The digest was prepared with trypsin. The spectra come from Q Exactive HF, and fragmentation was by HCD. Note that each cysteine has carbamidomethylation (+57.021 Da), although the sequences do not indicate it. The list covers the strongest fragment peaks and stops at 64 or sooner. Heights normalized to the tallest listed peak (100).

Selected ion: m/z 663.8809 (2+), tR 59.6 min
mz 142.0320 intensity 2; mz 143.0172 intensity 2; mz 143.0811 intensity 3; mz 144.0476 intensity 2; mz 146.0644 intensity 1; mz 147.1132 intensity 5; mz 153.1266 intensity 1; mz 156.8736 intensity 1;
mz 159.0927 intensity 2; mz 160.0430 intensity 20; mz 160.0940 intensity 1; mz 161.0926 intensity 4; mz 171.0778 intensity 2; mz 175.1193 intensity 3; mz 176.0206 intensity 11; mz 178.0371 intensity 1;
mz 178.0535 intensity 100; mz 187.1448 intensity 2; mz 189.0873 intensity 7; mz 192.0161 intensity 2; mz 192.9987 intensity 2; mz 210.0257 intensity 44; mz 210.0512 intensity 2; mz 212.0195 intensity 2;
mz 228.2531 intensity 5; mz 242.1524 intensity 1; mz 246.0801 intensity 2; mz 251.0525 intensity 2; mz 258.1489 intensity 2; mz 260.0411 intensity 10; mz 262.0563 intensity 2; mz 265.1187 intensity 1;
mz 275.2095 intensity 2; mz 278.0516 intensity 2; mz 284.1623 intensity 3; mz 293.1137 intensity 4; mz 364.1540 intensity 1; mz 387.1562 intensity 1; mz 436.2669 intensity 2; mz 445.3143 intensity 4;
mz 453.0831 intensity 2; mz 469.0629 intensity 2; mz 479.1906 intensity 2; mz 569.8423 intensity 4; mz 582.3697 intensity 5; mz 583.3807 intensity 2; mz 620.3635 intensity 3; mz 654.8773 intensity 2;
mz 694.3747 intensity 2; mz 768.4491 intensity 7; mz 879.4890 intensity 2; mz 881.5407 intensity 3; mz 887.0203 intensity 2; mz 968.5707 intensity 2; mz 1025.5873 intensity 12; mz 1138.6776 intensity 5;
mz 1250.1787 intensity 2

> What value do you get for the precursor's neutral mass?
1325.747 Da, calculated as (m/z − 1.00728) × 2.

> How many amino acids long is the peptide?
12 residues.

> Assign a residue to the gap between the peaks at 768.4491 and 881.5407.
Taking the difference yields 113.0916, in agreement with leucine or isoleucine (L/I), residue mass 113.0841.

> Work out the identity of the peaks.
  147.1132 y1+
  159.0927 imm(W)
  161.0926 a2+
  171.0778 b2-H2O+
  189.0873 b2+
  275.2095 y2+
  284.1623 b3-H2O+
  436.2669 internal-HGLK
  445.3143 y4+
  569.8423 y10++
  582.3697 y5+
  620.3635 y11++
  654.8773 parent-H2O++
  768.4491 y6+
  881.5407 y7+
  968.5707 y8+
  1025.5873 y9+
  1138.6776 y10+

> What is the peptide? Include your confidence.
STLGSIWHGLKK
Estimated confidence: very high

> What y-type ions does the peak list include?
y1, y2, y4, y5, y6, y7, y8, y9, y10 and y11.

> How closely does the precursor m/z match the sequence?
Compared with the calculated m/z (663.8801), the error amounts to +1.3 ppm.

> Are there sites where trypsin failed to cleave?
1 skipped, after K11.

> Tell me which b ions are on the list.
b2.